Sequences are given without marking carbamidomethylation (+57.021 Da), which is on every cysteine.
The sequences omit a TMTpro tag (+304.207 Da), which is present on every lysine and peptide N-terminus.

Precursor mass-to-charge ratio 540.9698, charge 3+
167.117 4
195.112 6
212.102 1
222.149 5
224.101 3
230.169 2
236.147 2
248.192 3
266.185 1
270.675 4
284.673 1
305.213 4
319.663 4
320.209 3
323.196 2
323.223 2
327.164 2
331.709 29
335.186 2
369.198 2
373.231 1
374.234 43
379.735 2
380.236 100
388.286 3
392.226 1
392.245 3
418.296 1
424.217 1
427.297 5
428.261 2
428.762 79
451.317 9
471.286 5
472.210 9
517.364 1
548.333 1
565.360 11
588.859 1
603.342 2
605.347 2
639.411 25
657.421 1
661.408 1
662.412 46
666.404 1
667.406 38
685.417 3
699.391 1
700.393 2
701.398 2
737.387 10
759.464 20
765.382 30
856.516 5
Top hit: S(ph)PPVPPPNK 99%
Modified residues: phosphorylation on S1 | Elemental formula: C59[13C]14H120N13[15N]4O21P | Precursor error: -3.6 ppm | Bonds covered: 6 of 8 | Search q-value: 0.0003
Ions assigned: {"int PP-CO": 167.12, "int PP": 195.11, "int PN": 212.10, "whole tag": 305.21, "y_3-NH3++": 323.20, "y_3++": 331.71, "y_4++": 380.24, "y_5++": 428.76, "y_1": 451.32, "b_2-H3PO4": 471.29, "b_1": 472.21, "y_2-NH3": 548.33, "y_2": 565.36, "y_3": 662.41, "b_4-H3PO4": 667.41, "a_4": 737.39, "y_4": 759.46, "b_4": 765.38, "y_5": 856.52}

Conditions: Sample conditions: fraction: 1. Protease for the digest: trypsin. Fragment ions were generated by HCD.